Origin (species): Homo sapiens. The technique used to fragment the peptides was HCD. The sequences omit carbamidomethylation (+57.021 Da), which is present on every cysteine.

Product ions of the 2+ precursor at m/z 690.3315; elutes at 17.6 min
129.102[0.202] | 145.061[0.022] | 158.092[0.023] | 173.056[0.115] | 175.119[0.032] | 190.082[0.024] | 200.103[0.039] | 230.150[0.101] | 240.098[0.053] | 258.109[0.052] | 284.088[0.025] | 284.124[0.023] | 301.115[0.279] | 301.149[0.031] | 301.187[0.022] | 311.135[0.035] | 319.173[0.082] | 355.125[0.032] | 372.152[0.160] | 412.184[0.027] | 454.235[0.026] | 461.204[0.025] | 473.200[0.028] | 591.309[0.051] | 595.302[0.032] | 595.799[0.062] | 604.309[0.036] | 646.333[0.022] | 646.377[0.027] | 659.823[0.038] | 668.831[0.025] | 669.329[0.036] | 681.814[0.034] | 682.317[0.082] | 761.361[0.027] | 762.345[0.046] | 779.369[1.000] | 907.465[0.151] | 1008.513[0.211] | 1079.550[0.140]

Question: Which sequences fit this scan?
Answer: (carb)-EQATKPSFESGR (confidence 99%)

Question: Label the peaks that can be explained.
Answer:
- 145.061: a1
- 158.092: y1-NH3
- 173.056: b1
- 175.119: y1
- 200.103: internal QA
- 230.150: internal TK
- 284.088: b2-NH3
- 301.115: b2
- 301.149: internal QAT
- 301.187: internal ATK
- 319.173: y3
- 355.125: b3-NH3
- 372.152: b3
- 454.235: y8 2+
- 461.204: internal PSFE
- 473.200: b4
- 595.302: y11-H2O 2+
- 595.799: y11-NH3 2+
- 604.309: y11 2+
- 681.814: precursor-NH3 2+
- 682.317: y6
- 761.361: y7-H2O
- 762.345: y7-NH3
- 779.369: y7
- 907.465: y8
- 1008.513: y9
- 1079.550: y10